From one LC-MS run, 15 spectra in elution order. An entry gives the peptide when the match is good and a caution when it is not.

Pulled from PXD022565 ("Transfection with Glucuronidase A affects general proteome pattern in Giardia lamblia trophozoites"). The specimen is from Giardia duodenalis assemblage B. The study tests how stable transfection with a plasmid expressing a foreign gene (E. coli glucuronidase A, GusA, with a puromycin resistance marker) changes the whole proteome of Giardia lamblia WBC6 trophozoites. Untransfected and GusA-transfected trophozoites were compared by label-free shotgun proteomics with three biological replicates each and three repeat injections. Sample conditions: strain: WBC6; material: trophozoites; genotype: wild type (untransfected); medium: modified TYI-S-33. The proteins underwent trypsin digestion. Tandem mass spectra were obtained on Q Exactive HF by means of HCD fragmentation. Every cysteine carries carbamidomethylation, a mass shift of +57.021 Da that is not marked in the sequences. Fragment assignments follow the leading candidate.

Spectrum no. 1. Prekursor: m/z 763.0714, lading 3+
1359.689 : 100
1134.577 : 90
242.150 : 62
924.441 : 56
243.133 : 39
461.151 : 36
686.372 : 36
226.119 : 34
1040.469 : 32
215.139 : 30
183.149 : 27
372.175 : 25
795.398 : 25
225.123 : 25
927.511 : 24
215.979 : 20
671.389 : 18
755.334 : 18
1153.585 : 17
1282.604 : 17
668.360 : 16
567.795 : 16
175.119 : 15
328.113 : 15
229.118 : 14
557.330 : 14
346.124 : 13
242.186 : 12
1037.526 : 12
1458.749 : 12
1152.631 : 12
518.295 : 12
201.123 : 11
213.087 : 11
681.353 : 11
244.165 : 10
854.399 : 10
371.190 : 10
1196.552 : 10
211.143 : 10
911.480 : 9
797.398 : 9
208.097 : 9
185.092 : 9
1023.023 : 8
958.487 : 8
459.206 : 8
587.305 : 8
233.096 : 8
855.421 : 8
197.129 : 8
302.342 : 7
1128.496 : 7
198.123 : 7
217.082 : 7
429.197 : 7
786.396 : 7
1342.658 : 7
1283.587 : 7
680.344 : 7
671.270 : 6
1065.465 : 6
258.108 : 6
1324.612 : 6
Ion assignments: y11 = 1359.689 | y9 = 1134.577 | b2 = 242.150 | y7 = 924.441 | internal EL = 243.133 | internal PQ = 226.119 | internal TI = 215.139 | internal PI-CO = 183.149 | y6 = 795.398 | b2-NH3 = 225.123 | b8 = 927.511 | y9^2+ = 567.795 | y1 = 175.119 | internal ESE-H2O = 328.113 | internal ESE = 346.124 | internal LK = 242.186 | y8 = 1037.526 | y12 = 1458.749 | b10 = 1152.631 | y4 = 518.295 | y5 = 681.353 | b3 = 371.190 | internal PI = 211.143 | y17^2+ = 1023.023 | internal ESEL = 459.206 | internal VP = 197.129 | internal PQ-CO = 198.123 | internal ES = 217.082 | y11-NH3 = 1342.658 | y11^2+ = 680.344 | internal QE = 258.108
Peptide: LQESELKVPQPIENYTIER selected as M+1
Estimated confidence: 99%
Close rivals: none
Neutral mass: 2286.192 Da (M+1 peak)

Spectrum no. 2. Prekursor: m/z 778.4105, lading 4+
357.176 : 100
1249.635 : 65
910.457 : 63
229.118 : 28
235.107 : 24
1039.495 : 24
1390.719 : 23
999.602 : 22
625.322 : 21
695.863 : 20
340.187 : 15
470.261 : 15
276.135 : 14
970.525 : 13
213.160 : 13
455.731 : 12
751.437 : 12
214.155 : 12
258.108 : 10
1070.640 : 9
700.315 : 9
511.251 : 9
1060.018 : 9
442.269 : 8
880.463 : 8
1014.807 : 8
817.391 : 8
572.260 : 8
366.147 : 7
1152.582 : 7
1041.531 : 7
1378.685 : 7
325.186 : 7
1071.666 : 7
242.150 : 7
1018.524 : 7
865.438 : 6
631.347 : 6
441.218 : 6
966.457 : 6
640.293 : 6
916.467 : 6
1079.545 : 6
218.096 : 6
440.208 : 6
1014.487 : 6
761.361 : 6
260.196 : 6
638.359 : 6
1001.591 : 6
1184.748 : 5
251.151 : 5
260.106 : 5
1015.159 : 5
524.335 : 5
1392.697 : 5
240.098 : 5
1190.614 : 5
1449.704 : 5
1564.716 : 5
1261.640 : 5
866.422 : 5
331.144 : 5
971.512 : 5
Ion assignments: b3 = 357.176 | y10 = 1249.635 | y7 = 910.457 | b2 = 229.118 | y8 = 1039.495 | y10^2+ = 625.322 | internal EPI = 340.187 | b4 = 470.261 | y7^2+ = 455.731 | internal QI-CO = 214.155 | internal EQ = 258.108 | y5 = 700.315 | y8-H2O^2+ = 511.251 | a4 = 442.269 | y23^3+ = 880.463 | y4 = 572.260 | y9 = 1152.582 | y11 = 1378.685 | internal PVQ = 325.186 | internal QI = 242.150 | y3 = 441.218 | internal PVQDAE = 640.293 | internal QM = 260.106 | internal EQ-H2O = 240.098 | y12 = 1449.704
Peptide: VEQIPPVSEKLPVQDAEPIEPLQMHER selected as M+2
Estimated confidence: 98%
Close rivals: none
Neutral mass: 3109.613 Da (M+2 peak)

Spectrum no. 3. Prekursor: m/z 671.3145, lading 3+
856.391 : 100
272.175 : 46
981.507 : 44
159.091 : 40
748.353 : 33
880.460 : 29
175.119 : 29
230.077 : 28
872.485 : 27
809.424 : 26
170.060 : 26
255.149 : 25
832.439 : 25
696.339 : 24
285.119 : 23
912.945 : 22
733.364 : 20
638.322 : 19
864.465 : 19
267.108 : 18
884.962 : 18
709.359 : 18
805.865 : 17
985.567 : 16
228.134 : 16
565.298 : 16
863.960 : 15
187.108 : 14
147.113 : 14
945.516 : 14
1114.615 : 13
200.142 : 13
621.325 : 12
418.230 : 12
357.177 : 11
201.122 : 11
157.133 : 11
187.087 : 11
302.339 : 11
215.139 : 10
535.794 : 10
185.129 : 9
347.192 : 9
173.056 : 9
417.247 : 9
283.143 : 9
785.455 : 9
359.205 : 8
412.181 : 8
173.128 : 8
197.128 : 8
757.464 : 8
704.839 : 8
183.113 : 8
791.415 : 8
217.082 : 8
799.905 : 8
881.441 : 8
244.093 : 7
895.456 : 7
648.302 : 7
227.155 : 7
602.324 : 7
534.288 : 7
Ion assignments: y14^2+ = 856.391 | a2 = 272.175 | Imm-W = 159.091 | y12^2+ = 748.353 | y1 = 175.119 | y13^2+ = 805.865 | y11^2+ = 704.839 | y10^2+ = 648.302
Peptide: WITDSLEETEREEFAR selected as M+1
Estimated confidence: 90%
Close rivals: none
Neutral mass: 2010.922 Da (M+1 peak)

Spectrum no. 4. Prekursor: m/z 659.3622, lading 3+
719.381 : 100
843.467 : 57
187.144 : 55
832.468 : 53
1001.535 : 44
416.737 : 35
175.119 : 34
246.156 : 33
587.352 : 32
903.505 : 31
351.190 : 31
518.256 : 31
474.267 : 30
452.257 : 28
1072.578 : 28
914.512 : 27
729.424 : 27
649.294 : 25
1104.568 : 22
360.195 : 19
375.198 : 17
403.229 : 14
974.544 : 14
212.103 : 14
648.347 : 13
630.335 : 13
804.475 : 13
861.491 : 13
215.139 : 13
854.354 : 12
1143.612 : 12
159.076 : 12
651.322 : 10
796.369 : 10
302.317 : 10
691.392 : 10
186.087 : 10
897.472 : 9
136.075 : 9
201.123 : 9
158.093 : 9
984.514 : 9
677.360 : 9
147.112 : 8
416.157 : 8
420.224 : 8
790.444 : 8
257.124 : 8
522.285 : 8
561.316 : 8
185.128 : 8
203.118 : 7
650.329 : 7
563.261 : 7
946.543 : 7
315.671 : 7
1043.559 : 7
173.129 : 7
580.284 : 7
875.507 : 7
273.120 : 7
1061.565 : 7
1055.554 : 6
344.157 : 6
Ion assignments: b7 = 719.381 | y8 = 843.467 | b8 = 832.468 | y10 = 1001.535 | b8^2+ = 416.737 | y1 = 175.119 | y2 = 246.156 | y5 = 587.352 | b9 = 903.505 | b7-H2O^2+ = 351.190 | y4 = 474.267 | b9^2+ = 452.257 | y11 = 1072.578 | y9 = 914.512 | y7 = 729.424 | b7^2+ = 360.195 | y3 = 375.198 | b10 = 974.544 | b6 = 648.347 | b6-H2O = 630.335 | a8 = 804.475 | y12 = 1143.612 | internal AS = 159.076 | a7 = 691.392 | internal AN = 186.087 | y9-NH3 = 897.472 | Imm-Y = 136.075 | y1-NH3 = 158.093 | y10-NH3 = 984.514 | internal ANA = 257.124 | b11-H2O^2+ = 522.285 | b5 = 561.316 | internal AL = 185.128 | a10 = 946.543 | b6-H2O^2+ = 315.671 | b11-H2O = 1043.559 | a9 = 875.507 | internal SAN = 273.120 | b11 = 1061.565 | y11-NH3 = 1055.554 | internal ASAN = 344.157
Peptide: RYAVASALAASANAALVEAR selected as M+1
Estimated confidence: 99%
Close rivals: none
Neutral mass: 1975.065 Da (M+1 peak)

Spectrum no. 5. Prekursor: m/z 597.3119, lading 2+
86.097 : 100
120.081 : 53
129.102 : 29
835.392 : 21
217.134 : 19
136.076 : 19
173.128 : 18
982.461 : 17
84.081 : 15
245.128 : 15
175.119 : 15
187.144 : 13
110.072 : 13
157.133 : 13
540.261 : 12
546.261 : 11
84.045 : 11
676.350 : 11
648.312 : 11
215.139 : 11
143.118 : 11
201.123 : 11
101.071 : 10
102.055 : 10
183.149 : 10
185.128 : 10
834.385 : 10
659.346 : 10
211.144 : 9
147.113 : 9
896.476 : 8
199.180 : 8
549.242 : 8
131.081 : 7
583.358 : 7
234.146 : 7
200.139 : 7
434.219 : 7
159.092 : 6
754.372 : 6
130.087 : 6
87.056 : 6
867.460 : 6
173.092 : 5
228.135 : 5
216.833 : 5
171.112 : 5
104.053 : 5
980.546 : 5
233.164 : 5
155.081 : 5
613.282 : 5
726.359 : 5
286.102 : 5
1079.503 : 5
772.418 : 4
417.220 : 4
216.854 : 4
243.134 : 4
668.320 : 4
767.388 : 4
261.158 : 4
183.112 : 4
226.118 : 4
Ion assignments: Imm-L/I = 86.097 | Imm-F = 120.081 | y6 13C = 835.392 | y1 = 175.119 | y5 = 648.312 | a2 = 183.149 | y6 = 834.385 | b2 = 211.144 | y4 = 549.242 | y3 = 434.219 | Imm-W = 159.092
Peptide: IPFWVDVCR selected as M+2
Estimated confidence: 75%
Close rivals: anything else (confidence 25%)
Neutral mass: 1192.609 Da (M+2 peak)

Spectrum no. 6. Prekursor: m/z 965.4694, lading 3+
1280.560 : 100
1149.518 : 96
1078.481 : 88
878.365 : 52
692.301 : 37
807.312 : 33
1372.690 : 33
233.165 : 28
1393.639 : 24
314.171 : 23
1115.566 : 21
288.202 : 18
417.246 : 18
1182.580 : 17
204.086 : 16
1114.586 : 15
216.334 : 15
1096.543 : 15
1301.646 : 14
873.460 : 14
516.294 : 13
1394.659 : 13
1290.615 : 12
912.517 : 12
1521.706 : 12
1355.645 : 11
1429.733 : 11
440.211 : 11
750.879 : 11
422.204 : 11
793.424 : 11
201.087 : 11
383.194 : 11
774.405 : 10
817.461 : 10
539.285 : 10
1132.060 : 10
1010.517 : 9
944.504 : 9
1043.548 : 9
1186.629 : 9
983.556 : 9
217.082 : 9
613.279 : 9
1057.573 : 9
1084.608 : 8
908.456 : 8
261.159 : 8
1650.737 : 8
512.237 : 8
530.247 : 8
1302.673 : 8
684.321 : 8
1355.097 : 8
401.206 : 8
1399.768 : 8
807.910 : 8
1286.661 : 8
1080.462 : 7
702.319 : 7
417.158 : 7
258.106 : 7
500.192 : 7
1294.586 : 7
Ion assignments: y11 = 1280.560 | y10 = 1149.518 | y9 = 1078.481 | y7 = 878.365 | y5 = 692.301 | b13 = 1372.690 | y12 = 1393.639 | b3 = 314.171 | b11 = 1115.566 | y2 = 288.202 | y3 = 417.246 | y21^2+ = 1182.580 | y19^2+ = 1096.543 | y23^2+ = 1290.615 | y13 = 1521.706 | b13-NH3 = 1355.645 | b14^2+ = 750.879 | internal AE = 201.087 | b4-H2O = 383.194 | y20^2+ = 1132.060 | y17^2+ = 1010.517 | internal ES = 217.082 | b6-H2O = 613.279 | b17^2+ = 908.456 | y14 = 1650.737 | b5-H2O = 512.237 | b5 = 530.247 | b7-H2O = 684.321 | b4 = 401.206 | b7 = 702.319 | internal AESE = 417.158 | internal EQ = 258.106 | b24-H2O^2+ = 1294.586
Peptide: IAESETAGDKLKEQIMALSADCDELR selected as M+1
Estimated confidence: 99%
Close rivals: none
Neutral mass: 2893.386 Da (M+1 peak)

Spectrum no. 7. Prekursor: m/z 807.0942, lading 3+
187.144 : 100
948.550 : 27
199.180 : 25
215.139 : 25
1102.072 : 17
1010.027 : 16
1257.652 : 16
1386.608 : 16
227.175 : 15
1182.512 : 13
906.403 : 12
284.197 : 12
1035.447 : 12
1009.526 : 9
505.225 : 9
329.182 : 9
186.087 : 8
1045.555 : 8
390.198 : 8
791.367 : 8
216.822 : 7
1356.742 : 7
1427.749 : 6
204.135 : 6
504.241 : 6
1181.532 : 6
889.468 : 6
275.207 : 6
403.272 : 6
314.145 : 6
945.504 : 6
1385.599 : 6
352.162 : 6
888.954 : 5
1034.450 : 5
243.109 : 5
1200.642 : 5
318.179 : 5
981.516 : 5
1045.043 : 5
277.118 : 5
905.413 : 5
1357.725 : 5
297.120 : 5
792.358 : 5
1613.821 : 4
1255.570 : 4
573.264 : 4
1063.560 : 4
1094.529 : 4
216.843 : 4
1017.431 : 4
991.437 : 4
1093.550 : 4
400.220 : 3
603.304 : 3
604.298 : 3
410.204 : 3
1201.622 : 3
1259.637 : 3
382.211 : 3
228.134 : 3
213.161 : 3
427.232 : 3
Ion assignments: a2 = 187.144 | y8 = 948.550 | b2 = 215.139 | y20^2+ = 1102.072 | y18^2+ 13C = 1010.027 | y11 = 1257.652 | y18^2+ = 1009.526 | b3 = 329.182 | internal NA = 186.087 | y9-H2O = 1045.555 | y12 = 1356.742 | y13 = 1427.749 | y2 = 275.207 | internal NAGA = 314.145 | y16^2+ = 945.504 | y15^2+ = 888.954 | internal NAG = 243.109 | y10 = 1200.642 | y19^2+ = 1045.043 | y14 = 1613.821 | y9 = 1063.560 | y20-NH3^2+ = 1093.550 | b4 = 400.220 | b4-H2O = 382.211 | internal LN = 228.134
Peptide: TLNAGALYWAVGHDPQTSFLKK selected as M+2
Estimated confidence: 99%
Close rivals: none
Neutral mass: 2418.261 Da (M+2 peak)

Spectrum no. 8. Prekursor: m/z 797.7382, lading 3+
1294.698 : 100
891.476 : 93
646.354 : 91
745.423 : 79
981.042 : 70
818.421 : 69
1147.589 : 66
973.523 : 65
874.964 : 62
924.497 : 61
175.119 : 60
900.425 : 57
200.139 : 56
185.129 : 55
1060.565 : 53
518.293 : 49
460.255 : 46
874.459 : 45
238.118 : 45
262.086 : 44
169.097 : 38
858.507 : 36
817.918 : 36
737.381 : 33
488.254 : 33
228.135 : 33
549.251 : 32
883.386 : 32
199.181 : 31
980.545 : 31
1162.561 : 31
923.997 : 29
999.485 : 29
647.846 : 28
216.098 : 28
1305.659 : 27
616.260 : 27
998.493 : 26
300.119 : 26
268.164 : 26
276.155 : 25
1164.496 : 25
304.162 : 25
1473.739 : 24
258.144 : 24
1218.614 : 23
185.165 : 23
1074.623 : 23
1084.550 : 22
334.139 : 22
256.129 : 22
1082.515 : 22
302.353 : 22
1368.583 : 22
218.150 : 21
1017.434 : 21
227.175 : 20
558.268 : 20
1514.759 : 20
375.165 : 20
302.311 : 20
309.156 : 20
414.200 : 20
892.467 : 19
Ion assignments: y5 = 646.354 | y6 = 745.423 | y10 = 1147.589 | y8 = 973.523 | y1 = 175.119 | b2 = 185.129 | y9 = 1060.565 | y4 = 518.293 | internal PAS-H2O = 238.118 | y7 = 858.507 | y14^2+ = 737.381 | y12 = 1305.659 | internal GLP = 268.164 | y2 = 304.162 | y14 = 1473.739 | y11 = 1218.614 | internal PAS = 256.129 | internal PASAS = 414.200
Peptide: AIQNM[Oxidation]GDGLPASASSDLVQTIER selected as M+2
Estimated confidence: 80%
Close rivals: AIQN[Deamidated]M[Oxidation]GDGLPASASSDLVQTIER selected as M+1 (confidence 5%); anything else (confidence 15%)
Neutral mass: 2390.193 Da (M+2 peak)

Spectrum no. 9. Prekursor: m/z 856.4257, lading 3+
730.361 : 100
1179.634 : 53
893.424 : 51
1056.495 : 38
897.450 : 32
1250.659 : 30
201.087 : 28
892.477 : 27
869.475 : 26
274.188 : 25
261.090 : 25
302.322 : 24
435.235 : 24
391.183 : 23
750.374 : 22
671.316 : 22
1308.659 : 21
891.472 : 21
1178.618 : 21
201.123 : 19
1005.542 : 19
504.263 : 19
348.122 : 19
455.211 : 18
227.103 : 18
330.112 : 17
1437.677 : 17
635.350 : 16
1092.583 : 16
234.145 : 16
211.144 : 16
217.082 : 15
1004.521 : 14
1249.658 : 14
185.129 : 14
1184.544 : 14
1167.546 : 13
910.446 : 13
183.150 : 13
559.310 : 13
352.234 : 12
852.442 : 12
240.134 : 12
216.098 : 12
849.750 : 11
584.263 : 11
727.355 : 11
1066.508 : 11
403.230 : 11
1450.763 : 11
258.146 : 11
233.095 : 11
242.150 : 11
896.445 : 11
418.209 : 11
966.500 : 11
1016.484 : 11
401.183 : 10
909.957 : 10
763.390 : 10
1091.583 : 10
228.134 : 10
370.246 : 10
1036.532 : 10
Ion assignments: y6 = 730.361 | y7 = 893.424 | y8 = 1056.495 | b8 = 869.475 | b8^2+ = 435.235 | y3 = 391.183 | y4 = 504.263 | internal PEID = 455.211 | y9 = 1184.544 | b16-NH3^2+ = 910.446 | b8-NH3 = 852.442 | b2-NH3 = 240.134 | y9-NH3^2+ = 584.263 | y2-H2O = 258.146 | b16-H2O^2+ = 909.957
Peptide: QKVEELAALAEAEQYYPEIDEK selected as M+1
Estimated confidence: 90%
Close rivals: none
Neutral mass: 2566.255 Da (M+1 peak)

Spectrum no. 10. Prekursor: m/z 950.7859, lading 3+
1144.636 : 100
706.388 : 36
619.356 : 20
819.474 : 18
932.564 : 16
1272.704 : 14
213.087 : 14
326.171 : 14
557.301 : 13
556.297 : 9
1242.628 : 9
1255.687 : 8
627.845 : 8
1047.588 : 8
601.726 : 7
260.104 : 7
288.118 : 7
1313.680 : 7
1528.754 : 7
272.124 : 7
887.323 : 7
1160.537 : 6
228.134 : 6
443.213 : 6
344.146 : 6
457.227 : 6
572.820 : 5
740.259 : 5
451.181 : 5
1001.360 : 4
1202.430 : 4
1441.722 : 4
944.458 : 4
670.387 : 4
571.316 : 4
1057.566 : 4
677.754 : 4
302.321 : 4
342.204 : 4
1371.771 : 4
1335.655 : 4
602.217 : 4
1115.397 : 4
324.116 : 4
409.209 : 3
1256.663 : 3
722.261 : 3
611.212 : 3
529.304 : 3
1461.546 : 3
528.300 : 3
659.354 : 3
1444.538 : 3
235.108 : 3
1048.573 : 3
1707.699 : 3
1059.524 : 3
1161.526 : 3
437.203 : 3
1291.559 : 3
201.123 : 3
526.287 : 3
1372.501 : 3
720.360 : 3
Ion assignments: b3 = 272.124 | y10 = 1160.537 | parent-NH3^3+ = 944.458 | y5 = 659.354 | y11 = 1291.559
Peptide: GVDFANVNLVIHYDMPDSSDAYLHR selected as M+2
Estimated confidence: 50%
Close rivals: anything else (confidence 50%)
Neutral mass: 2849.336 Da (M+2 peak)

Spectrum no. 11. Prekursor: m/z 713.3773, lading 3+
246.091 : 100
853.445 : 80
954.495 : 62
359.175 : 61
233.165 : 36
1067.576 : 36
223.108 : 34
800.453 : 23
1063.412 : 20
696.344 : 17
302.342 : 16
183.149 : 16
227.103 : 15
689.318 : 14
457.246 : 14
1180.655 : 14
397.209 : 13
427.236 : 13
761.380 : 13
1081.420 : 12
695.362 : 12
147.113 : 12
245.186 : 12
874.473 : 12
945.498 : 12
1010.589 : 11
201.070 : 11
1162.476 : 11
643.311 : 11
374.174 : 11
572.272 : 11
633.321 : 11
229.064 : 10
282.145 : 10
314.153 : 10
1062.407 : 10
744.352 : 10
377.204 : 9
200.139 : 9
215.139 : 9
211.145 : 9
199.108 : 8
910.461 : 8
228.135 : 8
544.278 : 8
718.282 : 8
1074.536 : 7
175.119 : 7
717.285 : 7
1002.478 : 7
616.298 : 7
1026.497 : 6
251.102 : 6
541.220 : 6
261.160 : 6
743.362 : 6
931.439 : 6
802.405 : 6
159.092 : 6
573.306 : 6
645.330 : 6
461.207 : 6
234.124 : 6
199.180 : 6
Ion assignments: a2 = 233.165 | y6 = 761.380 | y1 = 147.113 | y7 = 874.473 | y8 = 945.498 | y5 = 633.321 | y6-NH3 = 744.352 | y3 = 377.204 | y9 = 1074.536 | y5-NH3 = 616.298 | b2 = 261.160 | y6-H2O = 743.362 | b7-H2O = 802.405
Peptide: FIPEFSVELEALQQQTEK selected as M+2
Estimated confidence: 90%
Close rivals: none
Neutral mass: 2137.110 Da (M+2 peak)

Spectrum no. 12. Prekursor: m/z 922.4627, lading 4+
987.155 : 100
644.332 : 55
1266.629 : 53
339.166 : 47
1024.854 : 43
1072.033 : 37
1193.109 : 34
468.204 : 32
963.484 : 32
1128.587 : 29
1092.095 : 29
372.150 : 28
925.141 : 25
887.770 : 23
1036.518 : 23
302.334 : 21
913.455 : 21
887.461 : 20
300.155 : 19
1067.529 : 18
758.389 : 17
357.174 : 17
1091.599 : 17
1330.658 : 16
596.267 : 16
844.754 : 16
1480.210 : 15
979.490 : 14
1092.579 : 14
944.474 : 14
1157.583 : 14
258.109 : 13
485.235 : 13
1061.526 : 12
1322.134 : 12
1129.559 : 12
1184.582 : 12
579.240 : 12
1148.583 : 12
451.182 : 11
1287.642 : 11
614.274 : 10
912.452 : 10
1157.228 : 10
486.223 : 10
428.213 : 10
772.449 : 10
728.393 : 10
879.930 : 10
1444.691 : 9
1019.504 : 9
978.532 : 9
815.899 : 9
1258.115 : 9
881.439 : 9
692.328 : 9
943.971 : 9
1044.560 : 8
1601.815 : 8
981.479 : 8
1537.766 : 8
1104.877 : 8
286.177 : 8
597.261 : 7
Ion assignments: y25^3+ = 987.155 | y10^2+ = 644.332 | y21^2+ = 1266.629 | b3-H2O = 339.166 | y26^3+ = 1024.854 | y18^2+ = 1072.033 | y20^2+ = 1193.109 | b4-H2O = 468.204 | y24^3+ = 963.484 | y19^2+ = 1128.587 | internal NEQ = 372.150 | y23^3+ = 925.141 | y17^2+ = 1036.518 | y22^3+ = 887.461 | internal IAD = 300.155 | y27^3+ = 1067.529 | y12^2+ = 758.389 | b3 = 357.174 | y22^2+ = 1330.658 | b5-H2O = 596.267 | y21^3+ = 844.754 | y25^2+ = 1480.210 | y16^2+ = 979.490 | y15^2+ 13C = 944.474 | internal EQ = 258.109 | internal LNEQ = 485.235 | y22-NH3^2+ = 1322.134 | y20-NH3^2+ = 1184.582 | y29^3+ = 1148.583 | y10 = 1287.642 | b5 = 614.274 | b4 = 486.223 | internal QIAD = 428.213 | y6 = 772.449 | y14^2+ = 879.930 | y24^2+ = 1444.691 | b18-H2O^2+ = 1019.504 | y13^2+ = 815.899 | y21-NH3^2+ = 1258.115 | y15^2+ = 943.971 | b5-NH3 = 597.261
Peptide: ELNEQIADLQFELANAKQDIDERDDEIELLR selected as M+1
Estimated confidence: 99%
Close rivals: none
Neutral mass: 3685.822 Da (M+1 peak)

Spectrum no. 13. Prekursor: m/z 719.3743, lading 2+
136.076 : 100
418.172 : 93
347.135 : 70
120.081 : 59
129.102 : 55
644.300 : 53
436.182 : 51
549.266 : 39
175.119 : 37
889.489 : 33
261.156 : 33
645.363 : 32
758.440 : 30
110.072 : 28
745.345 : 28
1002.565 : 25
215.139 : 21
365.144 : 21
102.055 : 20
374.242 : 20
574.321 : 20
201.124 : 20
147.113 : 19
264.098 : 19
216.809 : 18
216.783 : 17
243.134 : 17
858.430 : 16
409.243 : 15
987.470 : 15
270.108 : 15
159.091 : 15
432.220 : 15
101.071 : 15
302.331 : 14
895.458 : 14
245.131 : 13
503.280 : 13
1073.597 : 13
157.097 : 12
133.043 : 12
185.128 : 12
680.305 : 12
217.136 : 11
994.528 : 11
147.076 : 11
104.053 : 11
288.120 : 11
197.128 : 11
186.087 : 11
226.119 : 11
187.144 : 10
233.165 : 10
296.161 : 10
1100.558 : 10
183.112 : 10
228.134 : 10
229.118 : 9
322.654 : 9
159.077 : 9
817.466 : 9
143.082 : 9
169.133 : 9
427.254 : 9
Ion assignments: Imm-Y = 136.076 | b4-H2O = 418.172 | b3-H2O = 347.135 | y1-H2O = 129.102 | b4 = 436.182 | b5 = 549.266 | y8 = 889.489 | y2 = 261.156 | y6 = 645.363 | y7 = 758.440 | y9 = 1002.565 | internal EL-CO = 215.139 | b3 = 365.144 | Imm-E = 102.055 | y3 = 374.242 | y5 = 574.321 | y1 = 147.113 | b2 = 264.098 | internal EL = 243.134 | internal LM = 245.131 | y4 = 503.280 | y10 = 1073.597 | internal AL = 185.128 | b6 = 680.305 | internal LM-CO = 217.136 | Imm-M = 104.053 | internal LN = 228.134 | internal AA = 143.082
Peptide: [Carbamyl]-GYTALMIAAELNK
Estimated confidence: 90%
Close rivals: none
Neutral mass: 1436.734 Da

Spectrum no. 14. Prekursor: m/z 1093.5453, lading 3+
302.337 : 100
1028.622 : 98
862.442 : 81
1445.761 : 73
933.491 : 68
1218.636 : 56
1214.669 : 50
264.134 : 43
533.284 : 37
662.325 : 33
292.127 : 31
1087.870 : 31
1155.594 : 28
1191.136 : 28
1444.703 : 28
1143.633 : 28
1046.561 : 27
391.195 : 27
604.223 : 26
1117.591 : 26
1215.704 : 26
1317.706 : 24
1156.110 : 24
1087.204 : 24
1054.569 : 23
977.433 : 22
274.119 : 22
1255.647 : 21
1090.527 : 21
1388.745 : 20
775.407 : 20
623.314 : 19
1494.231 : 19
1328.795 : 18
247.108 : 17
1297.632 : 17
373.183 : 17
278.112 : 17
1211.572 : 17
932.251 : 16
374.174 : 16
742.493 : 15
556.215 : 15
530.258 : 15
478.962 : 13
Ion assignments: y9 = 1028.622 | y11 = 1214.669 | a2 = 264.134 | b2 = 292.127 | y21^2+ = 1155.594 | y22^2+ = 1191.136 | y10 = 1143.633 | b3 = 391.195 | b5-NH3 = 604.223 | parent-H2O^3+ = 1087.204 | y19^2+ = 1054.569 | b2-H2O = 274.119 | y23^2+ = 1255.647 | b3-H2O = 373.183 | b3-NH3 = 374.174
Peptide: QYVDDFEAAMSILDNTHIADPFLIVNVAR selected as M+1
Estimated confidence: 90%
Close rivals: none
Neutral mass: 3277.614 Da (M+1 peak)

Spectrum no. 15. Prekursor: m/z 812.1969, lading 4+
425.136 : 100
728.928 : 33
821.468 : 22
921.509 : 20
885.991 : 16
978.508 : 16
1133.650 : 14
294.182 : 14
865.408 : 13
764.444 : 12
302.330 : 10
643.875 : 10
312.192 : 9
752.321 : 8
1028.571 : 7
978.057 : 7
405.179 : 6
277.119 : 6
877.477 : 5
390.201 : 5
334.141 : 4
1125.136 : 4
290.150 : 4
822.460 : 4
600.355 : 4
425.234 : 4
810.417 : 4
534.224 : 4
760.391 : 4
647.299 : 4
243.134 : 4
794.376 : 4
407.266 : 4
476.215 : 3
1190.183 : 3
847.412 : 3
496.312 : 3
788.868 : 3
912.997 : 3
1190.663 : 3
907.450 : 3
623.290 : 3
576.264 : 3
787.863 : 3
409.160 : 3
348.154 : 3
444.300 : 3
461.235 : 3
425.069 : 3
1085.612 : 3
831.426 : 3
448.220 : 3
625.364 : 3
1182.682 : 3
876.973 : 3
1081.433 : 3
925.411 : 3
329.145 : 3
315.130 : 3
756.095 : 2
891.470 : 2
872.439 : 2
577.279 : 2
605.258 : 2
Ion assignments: y13^2+ = 728.928 | y15^2+ = 821.468 | y17^2+ = 921.509 | y16^2+ = 885.991 | b9 = 978.508 | y21^2+ = 1133.650 | internal PLT-H2O = 294.182 | b8 = 865.408 | y14^2+ = 764.444 | y11^2+ = 643.875 | internal PLT = 312.192 | b7 = 752.321 | y19^2+ = 1028.571 | y18^2+ = 978.057 | b4 = 405.179 | internal FE = 277.119 | y16-NH3^2+ = 877.477 | internal FEI = 390.201 | internal FAD = 334.141 | y21-NH3^2+ = 1125.136 | b3 = 290.150 | y10^2+ = 600.355 | internal EI = 243.134 | b5 = 476.215 | y22^2+ = 1190.183 | b8-H2O = 847.412 | internal PLTLA = 496.312 | y17-NH3^2+ = 912.997 | b6 = 623.290 | internal AFE = 348.154 | y3 = 444.300 | y9-NH3 = 1085.612 | a5 = 448.220 | y10-NH3 = 1182.682 | y16-H2O^2+ = 876.973 | internal AEN = 315.130 | y21^3+ = 756.095
Peptide: AFADAFEIIPLTLAENAGLSPITTLTELRR selected as M+2
Estimated confidence: 99%
Close rivals: none
From protein: T-complex protein 1 subunit delta (QR46_0931, A0A132NYB3); Position in protein: 431-460; Taxon: Giardia duodenalis; Neutral mass: 3244.758 Da (M+2 peak)